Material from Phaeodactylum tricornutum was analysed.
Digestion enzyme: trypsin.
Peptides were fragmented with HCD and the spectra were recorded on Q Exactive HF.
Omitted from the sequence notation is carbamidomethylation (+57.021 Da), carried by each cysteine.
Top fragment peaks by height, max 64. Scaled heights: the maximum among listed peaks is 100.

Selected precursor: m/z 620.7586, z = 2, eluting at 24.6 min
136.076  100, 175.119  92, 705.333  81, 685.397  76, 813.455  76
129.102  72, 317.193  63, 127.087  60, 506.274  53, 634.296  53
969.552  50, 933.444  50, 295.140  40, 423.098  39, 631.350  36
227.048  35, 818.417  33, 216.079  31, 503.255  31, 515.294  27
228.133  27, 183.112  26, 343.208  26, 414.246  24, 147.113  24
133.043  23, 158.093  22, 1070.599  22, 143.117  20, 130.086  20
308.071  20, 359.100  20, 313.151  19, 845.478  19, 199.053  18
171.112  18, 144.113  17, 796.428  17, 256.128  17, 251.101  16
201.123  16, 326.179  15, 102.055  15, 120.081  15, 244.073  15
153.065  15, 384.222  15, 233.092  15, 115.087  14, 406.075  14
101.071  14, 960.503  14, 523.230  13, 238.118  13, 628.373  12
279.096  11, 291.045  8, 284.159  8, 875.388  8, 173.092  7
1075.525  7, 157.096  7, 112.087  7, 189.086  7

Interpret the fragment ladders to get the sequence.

The precursor, m/z 620.7586 with charge state 2+, has neutral mass 1239.503 Da.

For the y series, read from the C-terminus and start from water plus a proton (19.018):
y1 175.119: +156.101 = R
y3 317.193: +142.074 = a gap consistent with A + A
y? 503.255: +186.062 = maybe W, or A + D, or E + G; order not shown
y? 634.296: +131.041 = M
y? 705.333: +71.037 = A
y? 818.417: +113.084 = L/I
y? 933.444: +115.027 = D
From: last y ion; to: whole peptide (MH+); difference: 307.07 = maybe C(+57.02) + M(+15.99); order not shown

b ions in order from the N-terminus, measured from a proton (1.007):
b2 308.071: +307.064 = maybe C(+57.02) + M(+15.99); order not shown
b3 423.098: +115.027 = D

From these steps alone: [307.064 Da]DLAM[186.062 Da][142.074 Da]R. Read L as L or I.

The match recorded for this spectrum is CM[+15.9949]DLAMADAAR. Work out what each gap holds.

C[+57.0215]M[+15.9949] weighs 307.066, for the gap of 307.064.
AD weighs 186.064, for the gap of 186.062.
AA weighs 142.074, for the gap of 142.074.
Total: 1239.505 Da calculated, 1239.503 Da from the precursor.

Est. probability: 99%
Assigned peaks: 112.087 imm. R-17 | 133.043 a(1) | 158.093 y(1)-17 | 175.119 y(1) | 244.073 b(2)-64 | 308.071 b(2) | 317.193 y(3) | 359.100 b(3)-64 | 423.098 b(3) | 503.255 y(5) | 634.296 y(6) | 705.333 y(7) | 818.417 y(8) | 933.444 y(9)